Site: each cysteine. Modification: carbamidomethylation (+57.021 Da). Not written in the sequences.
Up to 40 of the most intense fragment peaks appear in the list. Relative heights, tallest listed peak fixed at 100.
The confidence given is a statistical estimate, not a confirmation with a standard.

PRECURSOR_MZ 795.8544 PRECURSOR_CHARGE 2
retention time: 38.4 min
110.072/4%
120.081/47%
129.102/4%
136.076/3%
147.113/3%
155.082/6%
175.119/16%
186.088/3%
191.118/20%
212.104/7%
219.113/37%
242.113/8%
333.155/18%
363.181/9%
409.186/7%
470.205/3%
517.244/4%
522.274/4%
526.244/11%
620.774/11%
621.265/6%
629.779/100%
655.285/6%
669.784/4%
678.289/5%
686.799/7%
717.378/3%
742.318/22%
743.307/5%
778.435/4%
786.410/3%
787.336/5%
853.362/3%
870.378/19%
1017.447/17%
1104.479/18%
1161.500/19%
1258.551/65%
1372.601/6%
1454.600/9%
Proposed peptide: FANPGSFQSEYGMR
Certainty: 99%
Alternatives: none found
Mods: none | Bonds covered: 11 of 13 | Protein: Uncharacterized protein (PSYICH_LOCUS4319, A0A9P0GB91) | Residues: 629-642 | Protein's organism: Psylliodes chrysocephalus | Measured neutral mass: 1589.694 Da
Fragment assignments:
* 175.119 = y1+
* 363.181 = y3+
* 526.244 = y4+
* 655.285 = y5+
* 742.318 = y6+
* 870.378 = y7+
* 1017.447 = y8+
* 1104.479 = y9+
* 1161.500 = y10+
* 1258.551 = y11+
* 629.779 = y11++
* 1372.601 = y12+
* 686.799 = y12++
* 219.113 = b2+
* 333.155 = b3+
* 620.774 = y11-H2O++
* 621.265 = y11-NH3++
* 678.289 = y12-NH3++
* 470.205 = b5-NH3+
* 191.118 = a2+
* 787.336 = precursor-NH3++
* 155.082 = internal PG
* 186.088 = internal AN
* 212.104 = internal NP
* 242.113 = internal PGS
* 517.244 = internal PGSFQ
* 120.081 = imm F
* 136.076 = imm Y

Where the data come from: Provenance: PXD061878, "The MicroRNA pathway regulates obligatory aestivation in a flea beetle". Sample species: Psylliodes chrysocephalus. Sample details: material: whole body, adult females (pool of 4). Peptides were generated by digestion with trypsin. Peptides were fragmented with HCD and the spectra were recorded on Q Exactive.